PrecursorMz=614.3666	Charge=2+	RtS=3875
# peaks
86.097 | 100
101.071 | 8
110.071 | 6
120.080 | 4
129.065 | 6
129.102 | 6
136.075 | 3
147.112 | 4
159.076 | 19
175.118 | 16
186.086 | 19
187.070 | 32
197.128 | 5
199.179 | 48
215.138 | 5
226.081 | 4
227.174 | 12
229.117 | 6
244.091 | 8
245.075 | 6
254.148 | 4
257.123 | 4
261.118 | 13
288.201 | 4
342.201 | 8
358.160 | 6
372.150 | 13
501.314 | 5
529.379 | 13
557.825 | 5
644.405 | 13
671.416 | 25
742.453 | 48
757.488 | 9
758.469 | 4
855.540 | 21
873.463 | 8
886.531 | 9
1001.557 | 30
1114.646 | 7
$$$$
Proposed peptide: ILDELDLLRK (very high, 99%)
Monoisotopic mass: 1226.7234 Da | Precursor mass error: -3.9 ppm | Intensity explained: 50% | Cleavages seen: 7 of 9 | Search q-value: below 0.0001 | Protein match: Cell shape-determining protein MreB (mreB, A0A0K2G8L5) | Location: 329-338 | Organism: Nitrospira moscoviensis
Peak annotations: 147.112 is y1, 529.379 is y4, 644.405 is y5, 757.488 is y6, 886.531 is y7, 1001.557 is y8, 1114.646 is y9, 557.825 is y9²⁺, 227.174 is b2, 342.201 is b3, 129.102 is y1-H2O, 199.179 is a2, 229.117 is internal LD, 245.075 is internal DE, 358.160 is internal LDE, 86.097 is imm L/I

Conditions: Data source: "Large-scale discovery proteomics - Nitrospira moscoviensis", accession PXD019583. Taxonomy: Nitrospira moscoviensis. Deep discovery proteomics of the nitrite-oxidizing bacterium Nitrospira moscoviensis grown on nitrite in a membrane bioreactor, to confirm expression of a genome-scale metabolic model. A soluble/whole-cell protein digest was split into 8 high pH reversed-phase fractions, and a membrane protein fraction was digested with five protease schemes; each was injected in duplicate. Sample details: run type: fraction series; strain: M-1; genome: NZ_CP011801.1; material: cells; medium: NOB mineral salts medium with nitrite; setting: membrane bioreactor, steady state; extract: soluble protein fraction, high pH reversed-phase fractionated; fraction: high pH fraction 6. Proteins were digested with trypsin. Instrument for these spectra: Q Exactive.